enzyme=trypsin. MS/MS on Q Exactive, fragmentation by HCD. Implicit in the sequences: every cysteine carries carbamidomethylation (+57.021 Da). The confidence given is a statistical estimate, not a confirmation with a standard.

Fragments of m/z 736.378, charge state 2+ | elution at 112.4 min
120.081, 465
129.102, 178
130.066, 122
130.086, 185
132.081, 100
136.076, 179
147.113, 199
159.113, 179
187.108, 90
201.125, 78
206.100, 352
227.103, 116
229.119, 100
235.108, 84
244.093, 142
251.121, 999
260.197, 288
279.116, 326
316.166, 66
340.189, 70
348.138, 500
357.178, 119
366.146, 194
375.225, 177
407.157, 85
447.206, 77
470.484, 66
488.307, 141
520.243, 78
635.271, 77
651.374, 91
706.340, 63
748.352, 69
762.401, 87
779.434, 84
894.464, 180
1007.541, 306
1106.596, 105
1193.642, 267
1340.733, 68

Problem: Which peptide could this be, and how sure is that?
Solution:
  MFSVLDQYIDLK [99%]

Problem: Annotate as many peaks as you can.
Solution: 147.113: y1 +K, 260.197: y2 +L, 375.225: y3 +D, 488.307: y4 +I, 651.374: y5 +Y, 779.434: y6 +Q, 894.464: y7 +D, 1007.541: y8 +L, 1106.596: y9 +V, 1193.642: y10 +S, 1340.733: y11 +F, 279.116: b2 +MF, 366.146: b3 +S, 129.102: y1-H2O, 130.086: y1-NH3, 762.401: y6-NH3, 348.138: b3-H2O, 447.206: b4-H2O, 251.121: a2, 159.113: internal SV-CO, 187.108: internal SV, 201.125: internal LD-CO, 229.119: internal LD, 235.108: internal FS, 244.093: internal DQ, 357.178: internal LDQ, 407.157: internal DQY, 520.243: internal LDQY, 120.081: imm. F, 136.076: imm. Y

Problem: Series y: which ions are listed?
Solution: y1, y2, y3, y4, y5, y6, y7, y8, y9, y10 and y11.

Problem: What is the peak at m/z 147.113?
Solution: Assignment for m/z 147.113: y1, i.e. the last residue (K), charge 1+.

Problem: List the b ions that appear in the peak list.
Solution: b2 and b3.